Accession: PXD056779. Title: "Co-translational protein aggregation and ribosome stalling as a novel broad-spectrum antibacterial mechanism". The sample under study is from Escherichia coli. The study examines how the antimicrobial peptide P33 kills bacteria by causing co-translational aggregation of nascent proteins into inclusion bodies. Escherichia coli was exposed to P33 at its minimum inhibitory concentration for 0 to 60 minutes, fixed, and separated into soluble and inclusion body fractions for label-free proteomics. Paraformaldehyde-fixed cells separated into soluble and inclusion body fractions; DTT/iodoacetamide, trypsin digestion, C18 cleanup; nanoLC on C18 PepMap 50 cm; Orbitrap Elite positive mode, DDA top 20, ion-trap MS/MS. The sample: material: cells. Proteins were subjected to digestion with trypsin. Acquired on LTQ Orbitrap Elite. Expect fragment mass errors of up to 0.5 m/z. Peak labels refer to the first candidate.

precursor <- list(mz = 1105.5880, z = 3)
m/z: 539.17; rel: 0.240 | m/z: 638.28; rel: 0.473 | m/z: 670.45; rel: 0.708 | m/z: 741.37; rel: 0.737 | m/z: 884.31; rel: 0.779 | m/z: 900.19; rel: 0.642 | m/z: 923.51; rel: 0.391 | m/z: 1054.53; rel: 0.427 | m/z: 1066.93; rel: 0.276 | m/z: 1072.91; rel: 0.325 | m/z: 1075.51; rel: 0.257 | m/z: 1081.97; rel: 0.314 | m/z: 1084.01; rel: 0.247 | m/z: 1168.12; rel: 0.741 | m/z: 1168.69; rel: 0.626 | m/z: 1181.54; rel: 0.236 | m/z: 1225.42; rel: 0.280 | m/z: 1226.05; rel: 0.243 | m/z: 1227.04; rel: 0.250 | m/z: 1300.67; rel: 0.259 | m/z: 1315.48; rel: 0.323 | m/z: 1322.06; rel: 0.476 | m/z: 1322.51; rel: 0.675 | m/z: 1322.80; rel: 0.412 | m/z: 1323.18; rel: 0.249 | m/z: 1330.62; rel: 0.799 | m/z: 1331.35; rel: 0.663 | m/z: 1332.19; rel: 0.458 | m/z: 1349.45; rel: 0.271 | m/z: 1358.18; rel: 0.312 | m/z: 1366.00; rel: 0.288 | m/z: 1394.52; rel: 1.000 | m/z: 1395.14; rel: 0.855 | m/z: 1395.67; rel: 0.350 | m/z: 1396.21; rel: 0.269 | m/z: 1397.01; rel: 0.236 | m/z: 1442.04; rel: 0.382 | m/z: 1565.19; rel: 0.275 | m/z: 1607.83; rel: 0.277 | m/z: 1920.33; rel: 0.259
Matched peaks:
670.45 → y6
741.37 → y7
1054.53 → y10
884.31 → y17++
1075.51 → y21++
1168.12 → y23++
1225.42 → y24++
1330.62 → y26++
1366.00 → y27++
1394.52 → y28++
900.19 → b18++
1081.97 → b22++
638.28 → b7-NH3
Peptide: VVNTLGAPIDGKGPLDHDGFSAVEAIAPGVIER [90%]
Modifications: none | Precursor error: +3.5 ppm | Explained intensity: 43% | Bonds covered: 12 of 32 | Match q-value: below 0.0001 | Source protein: ATP synthase subunit alpha (atpA, P0ABB2) | Protein positions: 107-139 | Stretches of unproven order: V1-L5, P8-I9, G11-K12, G13-D16, H17-D18, G19-A22, E24-I26, P28-R33